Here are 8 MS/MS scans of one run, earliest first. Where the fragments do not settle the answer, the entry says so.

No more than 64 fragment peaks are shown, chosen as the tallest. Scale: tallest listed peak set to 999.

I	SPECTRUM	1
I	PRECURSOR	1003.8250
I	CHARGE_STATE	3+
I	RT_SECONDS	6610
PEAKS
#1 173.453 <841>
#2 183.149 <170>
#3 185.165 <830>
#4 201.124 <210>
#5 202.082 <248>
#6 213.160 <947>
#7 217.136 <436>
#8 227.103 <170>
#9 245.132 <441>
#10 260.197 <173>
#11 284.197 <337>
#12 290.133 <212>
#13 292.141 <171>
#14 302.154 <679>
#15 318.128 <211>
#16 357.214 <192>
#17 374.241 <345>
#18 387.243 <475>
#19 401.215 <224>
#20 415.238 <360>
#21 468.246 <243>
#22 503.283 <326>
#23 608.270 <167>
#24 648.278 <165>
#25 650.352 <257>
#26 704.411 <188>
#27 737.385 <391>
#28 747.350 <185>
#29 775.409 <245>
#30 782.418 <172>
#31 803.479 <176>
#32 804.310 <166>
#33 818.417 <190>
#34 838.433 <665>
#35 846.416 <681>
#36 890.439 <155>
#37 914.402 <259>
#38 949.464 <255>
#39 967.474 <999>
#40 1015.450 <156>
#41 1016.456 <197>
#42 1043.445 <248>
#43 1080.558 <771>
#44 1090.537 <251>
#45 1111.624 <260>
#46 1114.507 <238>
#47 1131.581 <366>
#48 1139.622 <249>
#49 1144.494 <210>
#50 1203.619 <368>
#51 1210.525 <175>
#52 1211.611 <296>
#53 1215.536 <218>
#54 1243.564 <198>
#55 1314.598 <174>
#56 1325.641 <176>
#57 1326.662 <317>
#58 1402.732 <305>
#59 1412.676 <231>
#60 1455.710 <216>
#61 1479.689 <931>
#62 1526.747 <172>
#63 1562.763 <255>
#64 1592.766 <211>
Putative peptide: VLVTPH[Carbamidomethyl]VGSYTDEAASNMIETSFENLK
Confidence: likely
Measured neutral mass: 3008.453 Da
Peak annotations: 260.197 [y2+], 374.241 [y3+], 503.283 [y4+], 650.352 [y5+], 737.385 [y6+], 838.433 [y7+], 967.474 [y8+], 1080.558 [y9+], 1325.641 [y11+], 1412.676 [y12+], 213.160 [b2+], 704.411 [b6+], 803.479 [b7+], 1326.662 [b12+], 1455.710 [b13+], 1526.747 [b14+], 357.214 [y3-NH3+], 949.464 [y8-H2O+], 185.165 [a2+], 318.128 [internal-ETS]

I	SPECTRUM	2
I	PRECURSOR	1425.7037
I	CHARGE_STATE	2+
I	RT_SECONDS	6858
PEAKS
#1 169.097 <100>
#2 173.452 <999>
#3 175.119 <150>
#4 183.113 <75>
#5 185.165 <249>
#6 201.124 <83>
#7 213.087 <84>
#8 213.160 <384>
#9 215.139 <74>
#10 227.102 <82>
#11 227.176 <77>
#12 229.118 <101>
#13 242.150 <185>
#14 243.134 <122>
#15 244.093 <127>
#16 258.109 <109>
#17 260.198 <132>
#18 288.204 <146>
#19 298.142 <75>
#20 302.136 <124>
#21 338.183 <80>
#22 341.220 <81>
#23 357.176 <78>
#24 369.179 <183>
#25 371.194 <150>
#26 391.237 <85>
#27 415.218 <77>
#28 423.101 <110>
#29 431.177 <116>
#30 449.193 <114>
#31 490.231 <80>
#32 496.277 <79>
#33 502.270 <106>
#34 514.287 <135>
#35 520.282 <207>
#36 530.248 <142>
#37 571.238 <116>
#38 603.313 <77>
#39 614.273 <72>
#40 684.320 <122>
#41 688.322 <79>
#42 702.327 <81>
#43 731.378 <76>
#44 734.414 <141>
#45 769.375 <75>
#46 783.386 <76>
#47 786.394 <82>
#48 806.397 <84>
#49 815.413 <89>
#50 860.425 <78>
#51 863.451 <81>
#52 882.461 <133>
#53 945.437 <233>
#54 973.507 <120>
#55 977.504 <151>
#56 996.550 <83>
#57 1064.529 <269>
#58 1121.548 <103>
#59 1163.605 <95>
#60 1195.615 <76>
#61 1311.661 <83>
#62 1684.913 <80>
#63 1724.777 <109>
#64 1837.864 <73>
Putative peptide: LVVSDLDGTLLNDDSEVSNETIEMIK as its M+1 isotope
Confidence: possible
Competing matches: LVVSDLDGTLLN[Deamidated]DDSEVSNETIEMIK - possible
The extra dalton could be deamidation or an isotope peak.
Measured neutral mass: 2849.393 Da (M+1 peak)
Peak annotations, assuming the first: 260.198 [y2+], 391.237 [y3+], 520.282 [y4+], 734.414 [y6+], 863.451 [y7+], 977.504 [y8+], 1064.529 [y9+], 1163.605 [y10+], 213.160 [b2+], 514.287 [b5+], 502.270 [y4-H2O+], 496.277 [b5-H2O+], 882.461 [b9-H2O+], 185.165 [a2+], 302.136 [internal-VSD], 341.220 [internal-LLN], 415.218 [internal-VSDL], 431.177 [internal-SDLD]

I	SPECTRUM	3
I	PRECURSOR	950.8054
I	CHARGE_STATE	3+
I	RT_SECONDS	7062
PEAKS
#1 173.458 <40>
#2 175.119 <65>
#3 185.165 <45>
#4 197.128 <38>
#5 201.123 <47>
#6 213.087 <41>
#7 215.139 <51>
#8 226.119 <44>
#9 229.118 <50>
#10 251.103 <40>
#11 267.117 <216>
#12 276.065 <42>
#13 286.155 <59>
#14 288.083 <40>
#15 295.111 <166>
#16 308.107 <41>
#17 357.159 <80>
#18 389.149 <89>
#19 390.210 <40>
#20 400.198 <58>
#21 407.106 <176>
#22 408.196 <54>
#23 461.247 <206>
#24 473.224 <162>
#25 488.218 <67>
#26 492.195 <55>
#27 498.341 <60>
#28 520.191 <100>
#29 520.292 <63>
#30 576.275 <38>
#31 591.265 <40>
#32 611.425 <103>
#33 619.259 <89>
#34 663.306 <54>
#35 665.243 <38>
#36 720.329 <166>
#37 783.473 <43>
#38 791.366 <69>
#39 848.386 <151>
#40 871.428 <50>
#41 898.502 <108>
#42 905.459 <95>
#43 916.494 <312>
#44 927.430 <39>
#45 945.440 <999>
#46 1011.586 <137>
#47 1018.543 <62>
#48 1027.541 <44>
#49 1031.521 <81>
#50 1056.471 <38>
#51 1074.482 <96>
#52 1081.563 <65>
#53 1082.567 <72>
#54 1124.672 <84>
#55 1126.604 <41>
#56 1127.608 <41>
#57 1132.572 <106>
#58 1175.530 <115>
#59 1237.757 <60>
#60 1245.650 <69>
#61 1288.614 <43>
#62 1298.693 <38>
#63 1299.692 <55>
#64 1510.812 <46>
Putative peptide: VWNISLGSNQEINDNFISAEAATLDK as its M+1 isotope
Confidence: possible
Measured neutral mass: 2849.394 Da (M+1 peak)
Peak annotations: 905.459 [y9+], 1018.543 [y10+], 286.155 [b2+], 400.198 [b3+], 1081.563 [b10-H2O+], 1082.567 [b10-H2O+ isotope]

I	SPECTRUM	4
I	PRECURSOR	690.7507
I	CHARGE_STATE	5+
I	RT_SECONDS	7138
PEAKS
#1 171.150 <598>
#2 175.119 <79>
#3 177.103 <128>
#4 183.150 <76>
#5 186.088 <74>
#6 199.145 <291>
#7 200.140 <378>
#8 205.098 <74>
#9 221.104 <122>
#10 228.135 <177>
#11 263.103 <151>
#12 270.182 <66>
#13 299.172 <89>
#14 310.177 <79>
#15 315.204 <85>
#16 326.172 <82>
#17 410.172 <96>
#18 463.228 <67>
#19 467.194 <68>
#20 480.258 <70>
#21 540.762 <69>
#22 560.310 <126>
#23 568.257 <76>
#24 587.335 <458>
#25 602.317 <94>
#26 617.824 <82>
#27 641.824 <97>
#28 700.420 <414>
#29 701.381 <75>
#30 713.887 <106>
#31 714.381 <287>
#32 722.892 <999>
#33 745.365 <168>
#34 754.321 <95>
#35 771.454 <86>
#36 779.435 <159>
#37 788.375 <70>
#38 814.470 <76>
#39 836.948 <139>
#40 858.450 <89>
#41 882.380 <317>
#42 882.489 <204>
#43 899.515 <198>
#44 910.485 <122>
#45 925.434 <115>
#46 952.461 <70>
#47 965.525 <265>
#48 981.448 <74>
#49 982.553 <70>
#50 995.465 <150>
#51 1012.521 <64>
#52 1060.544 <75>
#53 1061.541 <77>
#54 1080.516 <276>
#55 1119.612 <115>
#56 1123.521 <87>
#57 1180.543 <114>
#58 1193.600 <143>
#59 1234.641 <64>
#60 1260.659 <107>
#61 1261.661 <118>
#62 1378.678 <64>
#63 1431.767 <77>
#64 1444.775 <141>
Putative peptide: AIGHIVNYGTISVTHANSIGM[Oxidation]YATGRGSIAENR as its M+3 isotope
Confidence: unlikely
Competing matches: AIGHIVN[Deamidated]YGTISVTHANSIGM[Oxidation]YATGRGSIAENR as its M+2 isotope - unlikely; AIGHIVNYGTISVTHAN[Deamidated]SIGM[Oxidation]YATGRGSIAENR as its M+2 isotope - unlikely
The extra dalton could be deamidation or an isotope peak.
Measured neutral mass: 3448.717 Da (M+3 peak)
Peak annotations, assuming the first: 175.119 [y1+], 602.317 [y5+], 480.258 [y9++], 1060.544 [y10+], 713.887 [b14++], 1061.541 [y10+ isotope]

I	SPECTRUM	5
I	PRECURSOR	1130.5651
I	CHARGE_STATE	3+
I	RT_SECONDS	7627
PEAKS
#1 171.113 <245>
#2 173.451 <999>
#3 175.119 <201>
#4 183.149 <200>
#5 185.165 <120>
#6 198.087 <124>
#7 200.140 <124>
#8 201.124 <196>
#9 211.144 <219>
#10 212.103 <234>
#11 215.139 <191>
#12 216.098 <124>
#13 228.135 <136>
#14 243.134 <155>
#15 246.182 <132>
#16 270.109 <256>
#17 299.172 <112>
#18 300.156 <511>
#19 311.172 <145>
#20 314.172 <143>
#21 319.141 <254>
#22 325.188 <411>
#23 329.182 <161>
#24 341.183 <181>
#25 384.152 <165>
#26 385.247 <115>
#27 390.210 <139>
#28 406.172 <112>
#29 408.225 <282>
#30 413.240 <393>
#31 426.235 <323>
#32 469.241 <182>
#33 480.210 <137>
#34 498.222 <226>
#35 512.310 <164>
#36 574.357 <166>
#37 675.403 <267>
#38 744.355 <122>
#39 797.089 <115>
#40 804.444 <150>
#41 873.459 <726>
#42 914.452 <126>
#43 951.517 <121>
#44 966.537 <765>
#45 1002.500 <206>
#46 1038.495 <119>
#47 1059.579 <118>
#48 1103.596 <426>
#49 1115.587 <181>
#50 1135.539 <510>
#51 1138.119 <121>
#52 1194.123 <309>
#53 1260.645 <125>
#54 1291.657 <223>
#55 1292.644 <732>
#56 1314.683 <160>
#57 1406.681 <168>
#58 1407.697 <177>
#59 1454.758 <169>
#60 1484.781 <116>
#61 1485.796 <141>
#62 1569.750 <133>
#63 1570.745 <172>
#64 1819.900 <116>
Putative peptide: no reliable match
Measured neutral mass: 3388.673 Da

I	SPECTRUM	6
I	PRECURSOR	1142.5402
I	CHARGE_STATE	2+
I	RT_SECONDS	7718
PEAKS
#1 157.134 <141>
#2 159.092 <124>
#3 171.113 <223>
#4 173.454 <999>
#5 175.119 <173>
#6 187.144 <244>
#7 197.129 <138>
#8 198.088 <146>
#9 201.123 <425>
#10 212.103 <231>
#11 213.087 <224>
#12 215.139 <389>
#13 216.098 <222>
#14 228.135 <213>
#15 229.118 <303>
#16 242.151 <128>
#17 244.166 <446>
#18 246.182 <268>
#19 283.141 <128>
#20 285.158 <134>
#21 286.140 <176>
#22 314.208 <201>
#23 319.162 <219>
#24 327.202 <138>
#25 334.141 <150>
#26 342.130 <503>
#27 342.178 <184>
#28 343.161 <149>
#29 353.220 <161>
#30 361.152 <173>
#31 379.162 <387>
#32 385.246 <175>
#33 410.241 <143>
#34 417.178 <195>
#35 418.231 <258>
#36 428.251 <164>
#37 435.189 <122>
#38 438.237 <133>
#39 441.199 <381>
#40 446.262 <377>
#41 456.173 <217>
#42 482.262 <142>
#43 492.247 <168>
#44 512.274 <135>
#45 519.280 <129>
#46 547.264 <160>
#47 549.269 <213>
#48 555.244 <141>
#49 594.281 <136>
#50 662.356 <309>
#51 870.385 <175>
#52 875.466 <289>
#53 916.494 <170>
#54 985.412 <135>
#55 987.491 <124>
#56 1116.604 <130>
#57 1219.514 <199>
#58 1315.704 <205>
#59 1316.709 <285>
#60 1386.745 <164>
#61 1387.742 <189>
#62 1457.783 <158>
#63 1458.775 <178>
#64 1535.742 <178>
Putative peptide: NTYLLSSSVVSFDFEMQGMK as its M+1 isotope
Confidence: probable
Molecular formula: C101H155N23O33S2 | Bonds covered: 7 of 19 | Measured neutral mass: 2283.066 Da (M+1 peak)
Peak annotations: 594.281 [y5+], 870.385 [y7+], 985.412 [y8+], 1219.514 [y10+], 216.098 [b2+], 379.162 [b3+], 492.247 [b4+], 198.088 [b2-H2O+], 361.152 [b3-H2O+]

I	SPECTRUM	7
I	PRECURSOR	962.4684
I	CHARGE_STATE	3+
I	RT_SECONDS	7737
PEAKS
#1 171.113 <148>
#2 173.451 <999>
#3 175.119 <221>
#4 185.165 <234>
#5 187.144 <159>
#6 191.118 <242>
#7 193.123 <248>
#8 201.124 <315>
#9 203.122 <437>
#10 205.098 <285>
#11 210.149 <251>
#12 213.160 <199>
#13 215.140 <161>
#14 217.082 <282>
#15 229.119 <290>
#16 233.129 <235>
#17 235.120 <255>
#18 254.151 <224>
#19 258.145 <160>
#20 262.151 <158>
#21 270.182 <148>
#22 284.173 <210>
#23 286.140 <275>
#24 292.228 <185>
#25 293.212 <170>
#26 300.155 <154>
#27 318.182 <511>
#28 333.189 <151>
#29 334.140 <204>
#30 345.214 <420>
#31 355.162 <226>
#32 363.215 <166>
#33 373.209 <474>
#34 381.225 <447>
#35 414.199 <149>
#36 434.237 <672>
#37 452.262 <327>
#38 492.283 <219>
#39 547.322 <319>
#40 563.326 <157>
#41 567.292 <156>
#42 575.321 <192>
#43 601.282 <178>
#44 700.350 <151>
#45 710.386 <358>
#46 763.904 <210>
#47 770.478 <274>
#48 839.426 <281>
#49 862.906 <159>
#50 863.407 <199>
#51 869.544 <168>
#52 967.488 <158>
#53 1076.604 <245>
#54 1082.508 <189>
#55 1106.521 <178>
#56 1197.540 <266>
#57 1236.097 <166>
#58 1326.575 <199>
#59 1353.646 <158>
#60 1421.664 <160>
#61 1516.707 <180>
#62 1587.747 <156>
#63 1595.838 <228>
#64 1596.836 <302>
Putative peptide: unidentified
Measured neutral mass: 2884.383 Da

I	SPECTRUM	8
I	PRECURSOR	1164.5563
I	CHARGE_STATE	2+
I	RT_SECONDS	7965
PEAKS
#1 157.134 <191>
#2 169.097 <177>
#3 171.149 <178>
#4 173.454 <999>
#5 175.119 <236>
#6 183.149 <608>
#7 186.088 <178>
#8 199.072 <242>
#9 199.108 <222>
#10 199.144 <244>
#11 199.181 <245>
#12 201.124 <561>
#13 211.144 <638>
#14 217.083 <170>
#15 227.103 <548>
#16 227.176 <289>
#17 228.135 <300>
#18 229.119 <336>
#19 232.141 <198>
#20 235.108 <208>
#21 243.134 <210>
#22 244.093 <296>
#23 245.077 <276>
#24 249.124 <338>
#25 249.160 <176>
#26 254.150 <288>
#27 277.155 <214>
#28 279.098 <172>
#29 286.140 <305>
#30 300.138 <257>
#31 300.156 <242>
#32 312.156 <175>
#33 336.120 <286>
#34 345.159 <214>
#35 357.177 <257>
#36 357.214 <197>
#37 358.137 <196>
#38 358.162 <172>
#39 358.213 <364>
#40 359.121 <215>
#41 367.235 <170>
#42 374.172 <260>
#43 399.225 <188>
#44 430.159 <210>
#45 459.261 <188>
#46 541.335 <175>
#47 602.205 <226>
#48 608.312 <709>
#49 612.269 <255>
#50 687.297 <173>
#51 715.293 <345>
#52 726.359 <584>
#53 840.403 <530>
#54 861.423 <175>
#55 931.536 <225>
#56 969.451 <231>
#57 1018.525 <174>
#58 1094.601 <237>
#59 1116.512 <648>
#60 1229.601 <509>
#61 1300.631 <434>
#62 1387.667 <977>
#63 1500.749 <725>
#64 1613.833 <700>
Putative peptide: NEN[Deamidated]ADGIILSAIFENPFSYGR
Confidence: possible
Competing matches: N[Deamidated]ENADGIILSAIFENPFSYGR - possible
Positional isomers that this scan does not fully resolve.
Measured neutral mass: 2327.098 Da
Peak annotations, assuming the first: 175.119 [y1+], 232.141 [y2+], 726.359 [y6+], 840.403 [y7+], 969.451 [y8+], 1116.512 [y9+], 1229.601 [y10+], 1300.631 [y11+], 1387.667 [y12+], 1500.749 [y13+], 1613.833 [y14+], 244.093 [b2+], 359.121 [b3+], 430.159 [b4+], 602.205 [b6+], 715.293 [b7+], 687.297 [a7+], 286.140 [internal-DGI], 357.177 [internal-ADGI], 399.225 [internal-DGII]

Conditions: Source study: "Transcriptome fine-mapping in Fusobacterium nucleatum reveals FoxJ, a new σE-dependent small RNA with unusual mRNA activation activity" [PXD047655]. The sample was prepared from Fusobacterium nucleatum subsp. nucleatum ATCC 23726. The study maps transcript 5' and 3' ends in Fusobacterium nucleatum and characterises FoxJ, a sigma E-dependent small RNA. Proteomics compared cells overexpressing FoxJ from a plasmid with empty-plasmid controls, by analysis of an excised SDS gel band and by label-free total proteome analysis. Conditions of this sample: strain: ATCC 23726; material: cells; genome: NZ_CP028109.1. The proteins underwent trypsin digestion. Acquired on Orbitrap Fusion with HCD.